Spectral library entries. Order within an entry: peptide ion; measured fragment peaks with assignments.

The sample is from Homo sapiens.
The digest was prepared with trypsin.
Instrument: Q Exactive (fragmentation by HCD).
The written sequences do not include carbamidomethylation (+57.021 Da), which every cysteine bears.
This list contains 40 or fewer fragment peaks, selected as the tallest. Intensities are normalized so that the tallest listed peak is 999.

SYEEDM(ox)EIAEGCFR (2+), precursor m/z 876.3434
(129.1024, 95)  (136.0756, 176) [imm. Y]  (155.0817, 38)  (160.0757, 37)  (175.1190, 219) [y1]  (178.0864, 52)  (209.0915, 50)  (223.1075, 999) [a2]  (230.1126, 52)  (241.0826, 49)
(243.1309, 46)  (251.1030, 297) [b2]  (262.1177, 50)  (322.1863, 57) [y2]  (356.1081, 96)  (362.9837, 51)  (374.1067, 57)  (503.1446, 105)  (539.2392, 417) [y4]  (668.2814, 257) [y5]
(739.3195, 602) [y6]  (852.4042, 177) [y7]  (981.4518, 209) [y8]  (1179.4988, 192)
Chance of being right: 99%

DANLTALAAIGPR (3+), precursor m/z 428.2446
(98.9852, 263)  (104.1080, 189)  (112.1131, 93)  (115.0876, 144) [int AA-CO]  (127.0874, 101) [int GP-CO]  (141.0666, 97)  (143.0825, 80) [int AA]  (155.0824, 88) [int GP]  (157.1344, 297) [int AL-CO]  (159.0773, 480) [a2]
(173.0933, 103) [int TA]  (175.1200, 297) [y1]  (184.0747, 229)  (185.1300, 124) [int AL]  (187.0721, 194) [b2]  (197.1297, 82)  (200.1400, 133) [int NL-CO]  (203.1296, 74)  (208.9541, 94)  (215.1159, 76)
(228.1362, 75) [int NL]  (255.1468, 205) [y2-NH3]  (268.1664, 79) [int IGP]  (272.1732, 170) [y2]  (301.1166, 193) [b3]  (311.1743, 106)  (312.1683, 311) [y3-NH3]  (329.1949, 999) [y3]  (359.0306, 96)  (365.1840, 117)
(382.2083, 74)  (425.2532, 83) [y4-NH3]  (441.4841, 139)  (442.2799, 646) [y4]  (513.3171, 473) [y5]  (568.2719, 133) [b6-H2O]  (584.3553, 551) [y6]  (697.4359, 120) [y7]  (768.4732, 94) [y8]  (869.5182, 99) [y9]
Chance of being right: 99%

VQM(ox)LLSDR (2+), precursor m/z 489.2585
(70.0660, 92)  (72.0817, 999) [imm. V]  (84.0452, 111) [imm. Q-NH3]  (84.0815, 53)  (86.0972, 296) [imm. L/I]  (101.0714, 62) [imm. Q]  (110.0718, 36)  (117.1027, 368)  (120.0810, 72)  (129.1028, 51)
(136.0759, 36)  (157.0974, 66)  (158.0929, 52) [y1-NH3]  (167.0819, 46)  (175.1192, 367) [y1]  (183.1128, 65)  (194.0804, 83)  (195.0765, 86)  (199.1808, 37)  (211.1081, 175) [b2-NH3]
(228.1344, 231) [b2]  (237.0894, 44)  (259.0750, 99)  (265.0853, 87)  (272.1722, 36)  (290.1458, 39) [y2]  (312.9196, 33)  (360.1542, 40) [y3-NH3]  (372.1575, 39)  (377.1784, 210) [y3]
(398.7198, 114)  (399.2164, 58)  (430.7198, 161) [y7-H2O^2]  (439.7411, 82)  (601.3306, 44)  (603.3473, 276) [y5]  (659.3578, 40)  (686.3839, 344) [y6-CH4SO]  (750.3834, 127) [y6]  (797.4165, 44)
Chance of being right: 99%

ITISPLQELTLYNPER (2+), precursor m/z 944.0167
(136.0762, 62) [imm. Y]  (142.1228, 103)  (175.1193, 228) [y1]  (183.1496, 268) [int PL-CO]  (185.0930, 86) [int SP]  (187.1446, 310) [a2]  (197.1290, 249) [b2-H2O]  (201.1236, 170) [int IS]  (211.1443, 176) [int PL]  (215.1395, 390) [b2]
(242.1513, 63) [int LQ]  (258.1096, 76) [int QE]  (280.1666, 72) [int ISP-H2O]  (284.1611, 104) [int TIS-H2O]  (298.1768, 97) [int ISP]  (302.1721, 172) [int TIS]  (310.2134, 267) [b3-H2O]  (339.2031, 322) [int PLQ]  (384.1883, 148) [y3-NH3]  (401.2149, 310) [y3]
(415.2547, 76) [b4]  (426.2363, 73) [int SPLQ]  (468.2462, 149) [int PLQE]  (498.2317, 92) [y4-NH3]  (515.2581, 317) [y4]  (581.3327, 67) [int PLQEL]  (622.8154, 67) [y10-H2O^2]  (664.3641, 63)  (678.3215, 315) [y5]  (736.8953, 66) [y12^2]
(791.4063, 282) [y6]  (892.4526, 516) [y7]  (1005.5381, 495) [y8]  (1134.5790, 435) [y9]  (1245.6145, 167) [y10-NH3]  (1262.6411, 451) [y10]  (1375.7188, 179) [y11]  (1472.7759, 999) [y12]  (1559.8080, 341) [y13]  (1672.8790, 77) [y14]
Chance of being right: 99%